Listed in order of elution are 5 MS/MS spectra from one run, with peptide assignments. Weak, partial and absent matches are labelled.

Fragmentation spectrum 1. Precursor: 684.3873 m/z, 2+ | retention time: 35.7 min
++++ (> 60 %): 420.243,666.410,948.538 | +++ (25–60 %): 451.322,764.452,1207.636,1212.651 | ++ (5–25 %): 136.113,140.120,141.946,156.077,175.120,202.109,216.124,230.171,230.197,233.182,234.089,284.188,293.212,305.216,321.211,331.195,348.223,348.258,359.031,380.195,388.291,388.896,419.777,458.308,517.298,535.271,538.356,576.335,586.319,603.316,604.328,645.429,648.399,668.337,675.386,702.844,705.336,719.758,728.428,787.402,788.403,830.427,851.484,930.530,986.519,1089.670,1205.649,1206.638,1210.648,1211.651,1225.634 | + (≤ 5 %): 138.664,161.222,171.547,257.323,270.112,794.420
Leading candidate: [TMTpro]-DPSPESK[TMTpro] (confidence 0.60)
Marked peaks: 305.216 [whole tag] | 420.243 [b1+] | 451.322 [y1+] | 517.298 [b2+] | 538.356 [y2+] | 576.335 [a3+] | 586.319 [b3-H2O+] | 604.328 [b3+] | 675.386 [parent-H2O++] | 764.452 [y4+] | 830.427 [b5+] | 851.484 [y5+] | 930.530 [y6-H2O+] | 948.538 [y6+]

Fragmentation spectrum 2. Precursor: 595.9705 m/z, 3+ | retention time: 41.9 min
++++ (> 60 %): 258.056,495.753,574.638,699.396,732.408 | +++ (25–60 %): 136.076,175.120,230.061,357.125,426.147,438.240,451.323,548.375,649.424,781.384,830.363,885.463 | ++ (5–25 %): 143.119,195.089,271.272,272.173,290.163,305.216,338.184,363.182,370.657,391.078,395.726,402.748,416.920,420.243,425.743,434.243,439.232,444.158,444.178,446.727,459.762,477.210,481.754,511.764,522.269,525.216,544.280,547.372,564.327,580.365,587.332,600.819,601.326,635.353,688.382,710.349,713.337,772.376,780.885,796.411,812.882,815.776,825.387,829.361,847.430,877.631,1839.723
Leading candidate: [TMTpro]-RQNGDDPLM[Oxidation]TYR (confidence 0.75)
Marked peaks: 136.076 [immonium Y] | 175.120 [y1+] | 305.216 [whole tag] | 338.184 [y2+] | 438.240 [b5++] | 439.232 [y3+] | 495.753 [b6++] | 522.269 [y4-CH4SO+] | 544.280 [b7++] | 574.638 [parent-CH4SO+++] | 600.819 [b8++] | 601.326 [b8++ isotope] | 635.353 [y5-CH4SO+] | 732.408 [y6-CH4SO+] | 796.411 [y6+]

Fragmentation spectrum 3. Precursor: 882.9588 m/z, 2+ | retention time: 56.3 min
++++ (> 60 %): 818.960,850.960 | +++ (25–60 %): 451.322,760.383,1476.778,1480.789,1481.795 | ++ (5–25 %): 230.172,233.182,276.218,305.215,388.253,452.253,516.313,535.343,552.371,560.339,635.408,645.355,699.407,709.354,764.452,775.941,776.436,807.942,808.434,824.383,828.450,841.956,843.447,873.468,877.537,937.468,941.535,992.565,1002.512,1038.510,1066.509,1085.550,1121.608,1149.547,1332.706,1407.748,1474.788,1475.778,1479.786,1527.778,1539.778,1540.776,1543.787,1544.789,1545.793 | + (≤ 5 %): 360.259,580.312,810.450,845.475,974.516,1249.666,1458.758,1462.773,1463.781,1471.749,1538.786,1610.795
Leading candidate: [TMTpro]-M[Oxidation]QEDIEM[Oxidation]TK[TMTpro] (confidence 0.99)
Modifications: a TMTpro tag on the N-terminus, oxidation on M1, oxidation on M7 and a TMTpro tag on K9
Error: +5.7 ppm
Cleavages seen: 8 of 8
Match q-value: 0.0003
Marked peaks: 305.215 [whole tag] | 451.322 [y1+] | 452.253 [b1+] | 516.313 [b2-CH4SO+] | 535.343 [y2-NH3+] | 552.371 [y2+] | 580.312 [b2+] | 635.408 [y3-CH4SO+] | 645.355 [b3-CH4SO+] | 699.407 [y3+] | 709.354 [b3+] | 760.383 [b4-CH4SO+] | 764.452 [y4-CH4SO+] | 824.383 [b4+] | 828.450 [y4+] | 850.960 [parent-CH4SO++] | 873.468 [b5-CH4SO+] | 877.537 [y5-CH4SO+] | 937.468 [b5+] | 941.535 [y5+] | 992.565 [y6-CH4SO+] | 1002.512 [b6-CH4SO+] | 1038.510 [a6+] | 1066.509 [b6+] | 1121.608 [y7-CH4SO+] | 1149.547 [b7-CH4SO+] | 1249.666 [y8-CH4SO+]

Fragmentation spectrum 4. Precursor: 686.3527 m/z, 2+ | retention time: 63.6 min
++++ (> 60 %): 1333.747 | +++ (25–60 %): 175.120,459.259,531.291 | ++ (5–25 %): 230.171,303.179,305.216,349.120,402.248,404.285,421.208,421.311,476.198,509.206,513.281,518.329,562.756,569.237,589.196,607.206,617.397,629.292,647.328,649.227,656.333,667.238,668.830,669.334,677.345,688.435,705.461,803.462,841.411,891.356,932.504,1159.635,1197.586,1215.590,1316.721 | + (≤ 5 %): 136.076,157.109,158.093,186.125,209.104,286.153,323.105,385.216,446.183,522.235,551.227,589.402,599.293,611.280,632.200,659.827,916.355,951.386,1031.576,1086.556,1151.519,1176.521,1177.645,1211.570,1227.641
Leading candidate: [TMTpro]-M[Oxidation]M[Oxidation]LEEQVR (confidence 0.30)
Marked peaks: 157.109 [y1-H2O+] | 158.093 [y1-NH3+] | 175.120 [y1+] | 305.216 [whole tag] | 402.248 [y3+] | 513.281 [y4-H2O+] | 531.291 [y4+] | 599.293 [b2+] | 677.345 [parent-H2O++] | 841.411 [b4+] | 1197.586 [b7+]

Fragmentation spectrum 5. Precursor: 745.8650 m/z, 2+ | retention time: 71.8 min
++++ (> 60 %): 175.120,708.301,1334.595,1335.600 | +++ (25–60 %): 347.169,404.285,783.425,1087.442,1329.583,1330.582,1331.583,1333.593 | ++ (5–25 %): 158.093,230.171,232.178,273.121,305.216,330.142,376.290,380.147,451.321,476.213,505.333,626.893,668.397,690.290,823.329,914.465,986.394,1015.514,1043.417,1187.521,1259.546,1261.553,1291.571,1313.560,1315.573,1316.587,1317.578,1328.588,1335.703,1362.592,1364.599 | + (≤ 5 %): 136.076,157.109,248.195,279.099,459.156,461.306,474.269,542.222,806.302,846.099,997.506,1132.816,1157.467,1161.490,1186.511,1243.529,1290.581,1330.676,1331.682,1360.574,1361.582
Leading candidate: [TMTpro]-VTYDMTEGDR (confidence 0.99)
Modifications: a TMTpro tag on the N-terminus
Error: +7.4 ppm
Cleavages seen: 8 of 9
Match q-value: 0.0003
Marked peaks: 136.076 [immonium Y] | 157.109 [y1-H2O+] | 158.093 [y1-NH3+] | 175.120 [y1+] | 273.121 [y2-NH3+] | 279.099 [internal YD] | 305.216 [whole tag] | 330.142 [y3-NH3+] | 347.169 [y3+] | 376.290 [a1+] | 380.147 [internal TYD] | 404.285 [b1+] | 476.213 [y4+] | 505.333 [b2+] | 668.397 [b3+] | 690.290 [y6-H2O+] | 708.301 [y6+] | 783.425 [b4+] | 806.302 [y7-NH3+] | 823.329 [y7+] | 914.465 [b5+] | 986.394 [y8+] | 997.506 [b6-H2O+] | 1015.514 [b6+] | 1087.442 [y9+]

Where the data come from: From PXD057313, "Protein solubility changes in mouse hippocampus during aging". The sample was taken from Mus musculus. Hippocampal tissue fractions run on short gels, in-gel trypsin digestion, TMT18-plex labelling, pooled, basic pH RP fractionation, nano C18 90 min gradient LC-MS/MS on Orbitrap Exploris 480, data-dependent HCD. Conditions of this sample: run type: fraction series; material: hippocampus; fraction: 27. The sample was digested using trypsin. Note that the data were acquired on Orbitrap Exploris 480 with HCD fragmentation.